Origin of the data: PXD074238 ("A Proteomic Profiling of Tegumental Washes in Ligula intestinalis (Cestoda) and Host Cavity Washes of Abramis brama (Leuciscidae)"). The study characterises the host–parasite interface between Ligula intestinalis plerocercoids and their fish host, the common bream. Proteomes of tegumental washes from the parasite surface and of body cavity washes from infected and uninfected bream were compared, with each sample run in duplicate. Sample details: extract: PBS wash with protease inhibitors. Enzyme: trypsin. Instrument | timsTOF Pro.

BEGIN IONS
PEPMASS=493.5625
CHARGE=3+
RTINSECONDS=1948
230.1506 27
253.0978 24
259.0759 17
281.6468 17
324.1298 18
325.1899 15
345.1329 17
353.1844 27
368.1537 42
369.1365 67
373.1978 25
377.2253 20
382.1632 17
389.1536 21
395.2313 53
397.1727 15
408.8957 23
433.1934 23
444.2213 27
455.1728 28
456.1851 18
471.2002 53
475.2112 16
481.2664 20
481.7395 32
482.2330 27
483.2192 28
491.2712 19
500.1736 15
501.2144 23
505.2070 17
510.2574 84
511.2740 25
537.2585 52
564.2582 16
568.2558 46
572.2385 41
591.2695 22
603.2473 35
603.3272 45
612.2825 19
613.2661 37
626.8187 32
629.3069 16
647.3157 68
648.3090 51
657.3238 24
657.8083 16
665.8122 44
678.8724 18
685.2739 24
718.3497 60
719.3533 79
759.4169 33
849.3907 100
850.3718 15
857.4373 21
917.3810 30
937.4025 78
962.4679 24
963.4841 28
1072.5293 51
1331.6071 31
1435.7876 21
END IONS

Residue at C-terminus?
K, lysine.

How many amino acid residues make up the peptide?
Number of residues: 12.

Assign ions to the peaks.
395.2313 y_3; 510.2574 y_4; 647.3157 y_5; 718.3497 y_6; 849.3907 y_7; 962.4679 y_8; 481.7395 y_8++; 389.1536 b_3; 230.1506 y_2-H2O; 377.2253 y_3-H2O; 629.3069 y_5-H2O; 1072.5293 y_9-H2O; 537.2585 y_9-NH3++; 665.8122 y_11-NH3++; 500.1736 b_4-NH3; 612.2825 b_5-H2O; 613.2661 b_5-NH3; 324.1298 internal AHD; 455.1728 internal MAHD; 471.2002 internal AHDF

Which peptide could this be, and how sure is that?
MQEQLMAHDFTK
Estimated confidence: 98%

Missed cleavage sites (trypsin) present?
None present.

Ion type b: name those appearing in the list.
b3.

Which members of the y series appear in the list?
y3, y4, y5, y6, y7 and y8.

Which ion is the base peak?
The peak at m/z 849.3907 is the ion y_7, which here means the last 7 residues (MAHDFTK), charge 1+.